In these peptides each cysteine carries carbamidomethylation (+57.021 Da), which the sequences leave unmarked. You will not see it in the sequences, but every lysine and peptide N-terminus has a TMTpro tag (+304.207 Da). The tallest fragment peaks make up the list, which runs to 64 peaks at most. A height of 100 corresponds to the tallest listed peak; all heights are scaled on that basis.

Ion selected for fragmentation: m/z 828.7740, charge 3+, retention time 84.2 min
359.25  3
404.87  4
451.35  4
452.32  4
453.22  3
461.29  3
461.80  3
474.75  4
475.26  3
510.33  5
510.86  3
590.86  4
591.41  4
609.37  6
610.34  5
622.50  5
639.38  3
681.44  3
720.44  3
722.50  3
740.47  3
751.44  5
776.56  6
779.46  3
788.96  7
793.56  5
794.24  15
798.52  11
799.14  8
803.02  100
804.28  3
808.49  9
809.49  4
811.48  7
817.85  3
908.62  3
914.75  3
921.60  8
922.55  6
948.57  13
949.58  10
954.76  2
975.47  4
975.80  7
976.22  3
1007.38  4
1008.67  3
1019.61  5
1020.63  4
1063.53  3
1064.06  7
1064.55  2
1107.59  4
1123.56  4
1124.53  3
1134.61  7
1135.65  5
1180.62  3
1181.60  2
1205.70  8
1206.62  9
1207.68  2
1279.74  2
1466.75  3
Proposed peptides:
1. AFVEGLSDGVADAPEIHLSPR (very high)
PTMs: only the fixed ones | Molecular formula: C104[13C]7H175N27[15N]2O35 | Precursor error: +0.8 ppm | Bonds covered: 14 of 20 | Neutral mass: 2483.300 Da | Order not fixed by the main ion series: A1-V3, P14-E15, H17-L18, S19-R21
Assigned peaks: 359.25: y3+ | 609.37: y5+ | 722.50: y6+ | 948.57: y8+ | 1019.61: y9+ | 510.33: y9++ | 1134.61: y10+ | 1205.70: y11+ | 681.44: y13++ | 622.50: b3+ | 751.44: b4+ | 808.49: b5+ | 921.60: b6+ | 1008.67: b7+ | 1123.56: b8+ | 1180.62: b9+ | 1279.74: b10+ | 591.41: y5-H2O+ | 809.49: b5+ M+1 | 922.55: b6+ M+1 | 949.58: y8+ M+1 | 1020.63: y9+ M+1 | 1124.53: b8+ M+1 | 1135.65: y10+ M+1 | 1181.60: b9+ M+1

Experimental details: The sample was sourced from Streptomyces formicae. The sample: material: whole-cell biomass; medium: SFM agar; time: 5 days growth. Protein digestion was performed with trypsin. Precursors were fragmented using CID; instrument: Orbitrap Eclipse. The fragment scans are low resolution (about ±0.5 m/z).